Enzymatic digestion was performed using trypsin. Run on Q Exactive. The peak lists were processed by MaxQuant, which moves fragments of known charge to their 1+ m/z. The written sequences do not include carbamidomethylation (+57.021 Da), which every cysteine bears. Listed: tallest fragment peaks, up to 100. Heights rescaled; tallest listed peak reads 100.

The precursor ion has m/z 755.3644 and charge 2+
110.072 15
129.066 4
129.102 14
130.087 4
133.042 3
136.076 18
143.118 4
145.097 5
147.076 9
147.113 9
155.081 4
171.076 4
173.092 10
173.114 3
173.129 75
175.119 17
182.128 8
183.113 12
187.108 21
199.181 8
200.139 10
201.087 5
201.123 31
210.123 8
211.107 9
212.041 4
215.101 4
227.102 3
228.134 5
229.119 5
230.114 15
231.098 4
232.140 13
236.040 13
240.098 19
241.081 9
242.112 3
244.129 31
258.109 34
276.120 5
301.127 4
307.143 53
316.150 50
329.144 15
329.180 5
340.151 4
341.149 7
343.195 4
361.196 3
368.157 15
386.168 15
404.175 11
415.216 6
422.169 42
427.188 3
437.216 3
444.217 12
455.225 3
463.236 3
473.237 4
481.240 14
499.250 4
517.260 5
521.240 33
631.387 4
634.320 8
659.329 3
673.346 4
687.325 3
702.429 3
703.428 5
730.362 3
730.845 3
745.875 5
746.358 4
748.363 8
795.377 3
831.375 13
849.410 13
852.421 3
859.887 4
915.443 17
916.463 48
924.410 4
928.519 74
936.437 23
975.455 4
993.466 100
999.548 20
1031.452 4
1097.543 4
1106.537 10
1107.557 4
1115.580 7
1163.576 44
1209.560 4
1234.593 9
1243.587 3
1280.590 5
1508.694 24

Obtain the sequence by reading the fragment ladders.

Since the precursor at m/z 755.3644 has charge 2+, its neutral mass is 1508.714 Da.

y series | from C-terminus | start H2O + H+ (19.018):
y1 147.113: +128.095 = K
y2 307.143: +160.030 = C(+57.02)
y3 422.169: +115.026 = D
y4 521.240: +99.071 = V
y5 634.320: +113.080 = L/I
y6 748.363: +114.043 = N
y7 849.410: +101.047 = T
y8 936.437: +87.027 = S
y9 993.466: +57.029 = G
y10 1106.537: +113.071 = L/I
y11 1163.576: +57.039 = G
From the final y ion to the whole peptide (MH+): 346.15 = a gap of unknown composition

b ladder from the N-terminus, baseline proton = 1.007:
b? 276.120: +275.113 = tentatively F + Q, or K + M(+15.99), or M(+15.99) + Q, order unknown
b? 404.175: +128.055 = tentatively Q, or A + G, order unknown
b? 517.260: +113.085 = L/I

Given the precursor mass, the b ion at 276.120 and the y ion at 1163.576 break bonds that are 71.03 apart: A

Partial sequence: [275.113]AGLGSTNLVDCK. Each L may be isoleucine.

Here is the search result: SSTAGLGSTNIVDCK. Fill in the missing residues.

SST accounts for the 275.113 gap (calc. 275.112).
Its calculated mass is 1508.714 Da, and the precursor gives 1508.714.

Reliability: confident
Peak labels: [(129.102, "y1-H2O"), (130.087, "y1-NH3"), (133.042, "Imm-C(cam)"), (147.076, "a2"), (147.113, "y1"), (228.134, "int(GLG)"), (230.114, "int(TAG)"), (258.109, "b3-H2O"), (276.120, "b3"), (307.143, "y2"), (329.144, "b4-H2O"), (329.180, "int(TNI)"), (343.195, "int(TAGL)"), (386.168, "b5-H2O"), (404.175, "b5"), (422.169, "y3"), (499.250, "b6-H2O"), (517.260, "b6"), (521.240, "y4"), (634.320, "y5"), (659.329, "y13-H2O(2+)"), (730.362, "y6-H2O"), (746.358, "precursor-H2O(2+)"), (748.363, "y6"), (849.410, "y7"), (936.437, "y8"), (975.455, "y9-H2O"), (993.466, "y9"), (1106.537, "y10"), (1163.576, "y11"), (1234.593, "y12")]